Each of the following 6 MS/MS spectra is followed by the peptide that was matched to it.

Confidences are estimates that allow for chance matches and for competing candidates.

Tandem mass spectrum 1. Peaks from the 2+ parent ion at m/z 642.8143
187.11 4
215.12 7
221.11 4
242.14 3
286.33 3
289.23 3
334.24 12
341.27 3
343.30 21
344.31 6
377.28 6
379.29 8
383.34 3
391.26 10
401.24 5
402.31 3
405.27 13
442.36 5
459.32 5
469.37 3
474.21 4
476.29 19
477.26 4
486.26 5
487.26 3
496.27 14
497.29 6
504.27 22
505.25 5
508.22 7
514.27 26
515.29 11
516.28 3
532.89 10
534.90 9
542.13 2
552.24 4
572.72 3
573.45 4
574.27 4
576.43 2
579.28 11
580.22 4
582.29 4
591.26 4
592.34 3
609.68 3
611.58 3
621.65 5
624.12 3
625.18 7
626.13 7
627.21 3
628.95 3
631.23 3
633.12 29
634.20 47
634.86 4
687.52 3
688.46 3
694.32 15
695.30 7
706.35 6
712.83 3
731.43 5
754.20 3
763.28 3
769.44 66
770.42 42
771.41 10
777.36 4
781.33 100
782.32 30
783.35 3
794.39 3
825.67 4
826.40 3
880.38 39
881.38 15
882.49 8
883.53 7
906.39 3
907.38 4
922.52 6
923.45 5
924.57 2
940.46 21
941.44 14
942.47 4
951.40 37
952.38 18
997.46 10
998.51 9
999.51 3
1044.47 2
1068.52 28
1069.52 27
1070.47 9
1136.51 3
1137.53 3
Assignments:
379.29  y3
508.22  y4
579.28  y5
694.32  y6
781.33  y7
391.26  y7^2+
880.38  y8
951.40  y9
532.89  y10^2+
221.11  b2
334.24  b3
405.27  b4
504.27  b5
591.26  b6
706.35  b7
777.36  b8
906.39  b9
215.12  y2-17
763.28  y7-18
486.26  b5-18
377.28  a4
476.29  a5 or y9^2+
634.20  precursor-18^2+
505.25  b5 M+1
580.22  y5 M+1
695.30  y6 M+1
782.32  y7 M+1
881.38  y8 M+1
952.38  y9 M+1
Likeliest peptide: YGIAVSDAEFGR - secure, 99%
Error: -0.4 ppm | Bond coverage: 8 of 11

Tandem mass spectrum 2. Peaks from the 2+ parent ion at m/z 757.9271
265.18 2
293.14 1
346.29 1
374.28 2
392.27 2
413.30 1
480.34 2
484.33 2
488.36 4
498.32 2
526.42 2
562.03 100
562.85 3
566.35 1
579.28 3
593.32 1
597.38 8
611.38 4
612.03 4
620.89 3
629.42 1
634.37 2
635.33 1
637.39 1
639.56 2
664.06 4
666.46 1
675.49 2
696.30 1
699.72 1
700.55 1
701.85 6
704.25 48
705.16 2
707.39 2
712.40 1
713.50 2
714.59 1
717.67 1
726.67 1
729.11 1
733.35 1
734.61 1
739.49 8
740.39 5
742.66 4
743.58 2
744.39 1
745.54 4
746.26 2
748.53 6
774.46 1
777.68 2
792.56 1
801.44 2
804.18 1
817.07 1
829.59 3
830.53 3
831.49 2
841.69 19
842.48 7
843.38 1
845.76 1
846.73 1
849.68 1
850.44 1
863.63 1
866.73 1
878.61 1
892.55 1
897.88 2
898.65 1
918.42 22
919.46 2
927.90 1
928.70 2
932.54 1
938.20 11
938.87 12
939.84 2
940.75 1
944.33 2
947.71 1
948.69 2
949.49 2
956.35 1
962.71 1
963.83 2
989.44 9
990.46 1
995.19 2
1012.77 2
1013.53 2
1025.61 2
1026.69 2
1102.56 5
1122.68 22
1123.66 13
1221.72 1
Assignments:
918.42  y9
989.44  y10
1102.56  y11
597.38  b6
949.49  b10
579.28  b6-18
919.46  y9 M+1
990.46  y10 M+1
Likeliest peptide: VSLILAPALAAC(cam)GMK - probable, 90%
Error: +2.4 ppm | Bond coverage: 4 of 14

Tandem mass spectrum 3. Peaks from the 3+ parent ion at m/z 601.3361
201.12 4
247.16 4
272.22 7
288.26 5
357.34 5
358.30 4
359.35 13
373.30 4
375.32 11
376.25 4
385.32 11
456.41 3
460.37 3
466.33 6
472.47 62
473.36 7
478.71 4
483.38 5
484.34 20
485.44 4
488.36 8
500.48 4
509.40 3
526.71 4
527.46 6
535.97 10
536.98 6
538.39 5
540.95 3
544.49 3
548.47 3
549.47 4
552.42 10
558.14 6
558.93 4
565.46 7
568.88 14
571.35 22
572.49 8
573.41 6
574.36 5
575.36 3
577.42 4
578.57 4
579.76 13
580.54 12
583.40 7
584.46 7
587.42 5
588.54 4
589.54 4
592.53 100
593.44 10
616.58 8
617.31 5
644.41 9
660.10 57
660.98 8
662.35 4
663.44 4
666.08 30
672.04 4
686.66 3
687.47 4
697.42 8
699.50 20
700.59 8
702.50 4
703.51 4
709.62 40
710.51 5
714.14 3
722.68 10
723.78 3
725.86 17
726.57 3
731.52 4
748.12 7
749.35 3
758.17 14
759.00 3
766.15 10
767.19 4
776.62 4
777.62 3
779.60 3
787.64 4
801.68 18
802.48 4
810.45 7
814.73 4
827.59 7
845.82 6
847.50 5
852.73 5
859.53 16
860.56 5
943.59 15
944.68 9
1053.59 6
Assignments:
288.26  y2
359.35  y3
699.50  y6
943.59  y8
579.76  y10^2+
660.10  y11^2+
709.62  y12^2+
766.15  y13^2+
801.68  y14^2+
201.12  b2
272.22  b3
385.32  b4
484.34  b5
644.41  b6
731.52  b7
859.53  b8
552.42  b10^2+
616.58  b11^2+
666.08  b12^2+
722.68  b13^2+
758.17  b14^2+
466.33  b5-18
472.47  y4 or y8^2+
485.44  b5 M+1
700.59  y6 M+1
860.56  b8 M+1
944.68  y8 M+1
Likeliest peptide: SLAIVC(cam)SQPFQVIAIR - secure, 99%
Error: -3.1 ppm | Bond coverage: 12 of 15

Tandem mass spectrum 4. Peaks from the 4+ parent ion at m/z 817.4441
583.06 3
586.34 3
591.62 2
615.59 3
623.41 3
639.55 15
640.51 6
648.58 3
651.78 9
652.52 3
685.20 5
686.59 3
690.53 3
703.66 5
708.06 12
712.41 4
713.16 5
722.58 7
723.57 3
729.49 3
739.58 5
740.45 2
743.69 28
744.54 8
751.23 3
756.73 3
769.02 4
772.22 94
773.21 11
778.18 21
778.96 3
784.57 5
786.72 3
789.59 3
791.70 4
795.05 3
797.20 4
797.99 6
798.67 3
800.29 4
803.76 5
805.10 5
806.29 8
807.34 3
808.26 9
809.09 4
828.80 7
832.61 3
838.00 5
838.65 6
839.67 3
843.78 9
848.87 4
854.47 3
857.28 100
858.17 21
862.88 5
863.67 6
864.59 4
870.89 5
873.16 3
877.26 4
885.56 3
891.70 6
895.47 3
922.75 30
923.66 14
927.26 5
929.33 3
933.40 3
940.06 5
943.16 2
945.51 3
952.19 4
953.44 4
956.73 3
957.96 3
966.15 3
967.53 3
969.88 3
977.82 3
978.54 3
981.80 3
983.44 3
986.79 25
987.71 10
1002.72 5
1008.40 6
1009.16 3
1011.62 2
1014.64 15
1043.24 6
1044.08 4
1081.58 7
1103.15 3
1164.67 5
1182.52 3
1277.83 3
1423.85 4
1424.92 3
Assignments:
651.78  y12^2+
708.06  y13^2+
743.69  y14^2+
857.28  y17^2+
922.75  y18^2+
986.79  y19^2+
843.78  y25^3+
1014.64  y30^3+
953.44  b9
1081.58  b11
778.18  b15^2+
772.22  y23^3+ or y15^2+
Likeliest peptide: LIADNLVVDGATLQMGIGAIPDAVLSQLGHHK - secure, 99%
Error: -0.6 ppm | Bond coverage: 10 of 31

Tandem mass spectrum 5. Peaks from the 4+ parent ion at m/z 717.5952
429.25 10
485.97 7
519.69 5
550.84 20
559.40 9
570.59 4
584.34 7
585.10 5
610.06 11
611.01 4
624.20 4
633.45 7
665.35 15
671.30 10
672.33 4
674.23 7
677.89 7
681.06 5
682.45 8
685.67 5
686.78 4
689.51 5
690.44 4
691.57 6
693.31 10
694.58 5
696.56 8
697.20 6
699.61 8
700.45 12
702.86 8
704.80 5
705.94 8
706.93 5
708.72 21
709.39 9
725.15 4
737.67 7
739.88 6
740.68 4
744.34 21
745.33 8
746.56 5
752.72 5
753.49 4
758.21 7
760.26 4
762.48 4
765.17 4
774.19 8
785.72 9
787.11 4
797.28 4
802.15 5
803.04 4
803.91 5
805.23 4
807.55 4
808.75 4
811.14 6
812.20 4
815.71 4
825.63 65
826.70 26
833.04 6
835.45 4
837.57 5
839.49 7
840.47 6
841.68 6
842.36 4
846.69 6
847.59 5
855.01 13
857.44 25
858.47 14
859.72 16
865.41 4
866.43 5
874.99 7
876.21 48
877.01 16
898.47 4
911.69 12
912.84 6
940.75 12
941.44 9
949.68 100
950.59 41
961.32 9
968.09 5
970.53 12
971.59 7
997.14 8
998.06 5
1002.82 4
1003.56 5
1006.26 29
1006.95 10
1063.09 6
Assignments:
825.63  y13^2+
550.84  y13^3+
876.21  y14^2+
949.68  y15^2+
1006.26  y16^2+
671.30  y16^3+
744.34  b7
857.44  b8
970.53  b9
559.40  b5 or b10^2+
745.33  b7 M+1
858.47  b8 M+1
971.59  b9 M+1
Likeliest peptide: LC(cam)GDLGQILFTPMDSIYHEDQMRK - probable, 90%
Error: +2.3 ppm | Bond coverage: 5 of 23

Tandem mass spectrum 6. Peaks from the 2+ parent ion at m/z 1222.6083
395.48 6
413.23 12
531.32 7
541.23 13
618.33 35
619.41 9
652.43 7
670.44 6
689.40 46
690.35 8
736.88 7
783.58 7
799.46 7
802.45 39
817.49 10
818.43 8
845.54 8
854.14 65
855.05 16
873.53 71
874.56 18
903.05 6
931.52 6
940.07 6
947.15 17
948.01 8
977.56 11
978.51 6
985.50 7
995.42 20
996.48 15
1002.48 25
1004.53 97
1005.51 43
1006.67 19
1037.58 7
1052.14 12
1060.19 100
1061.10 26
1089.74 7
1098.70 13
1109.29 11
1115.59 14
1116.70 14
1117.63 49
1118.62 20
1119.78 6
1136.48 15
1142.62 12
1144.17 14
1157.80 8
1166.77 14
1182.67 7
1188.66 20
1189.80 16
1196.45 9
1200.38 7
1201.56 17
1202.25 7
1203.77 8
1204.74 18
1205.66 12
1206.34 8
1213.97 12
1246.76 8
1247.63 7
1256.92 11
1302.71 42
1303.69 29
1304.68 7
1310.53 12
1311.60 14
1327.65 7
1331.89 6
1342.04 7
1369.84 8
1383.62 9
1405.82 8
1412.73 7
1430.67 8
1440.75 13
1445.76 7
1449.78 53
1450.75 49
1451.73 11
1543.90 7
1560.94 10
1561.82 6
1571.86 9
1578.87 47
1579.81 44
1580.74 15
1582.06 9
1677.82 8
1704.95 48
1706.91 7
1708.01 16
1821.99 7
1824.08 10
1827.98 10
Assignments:
531.32  y4
618.33  y5
689.40  y6
802.45  y7
873.53  y8
1004.53  y9
1117.63  y10
1188.66  y11
1302.71  y12
1449.78  y13
1578.87  y14
1706.91  y15
854.14  y15^2+
1821.99  y16
947.15  y17^2+
1060.19  y19^2+
995.42  b9
1142.62  b10
1327.65  b12
1440.75  b13
1571.86  b14
977.56  b9-18
1310.53  b12-17
1412.73  a13
619.41  y5 M+1
690.35  y6 M+1
874.56  y8 M+1
996.48  b9 M+1
1005.51  y9 M+1
1118.62  y10 M+1
1189.80  y11 M+1
1303.69  y12 M+1
1450.75  y13 M+1
1579.81  y14 M+1
Likeliest peptide: (pyro)-QTLPEADKEFNAIMALASEVQR - secure, 99%
Error: -1.3 ppm | Bond coverage: 15 of 21

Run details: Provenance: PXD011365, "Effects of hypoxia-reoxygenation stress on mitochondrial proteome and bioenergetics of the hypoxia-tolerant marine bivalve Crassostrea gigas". Biological source: Magallana gigas. The sample: material: gill mitochondria; extract: phosphoprotein-enriched mitochondrial proteins. The peptides come from proteins digested with trypsin. Expect fragment mass errors of up to 0.5 m/z.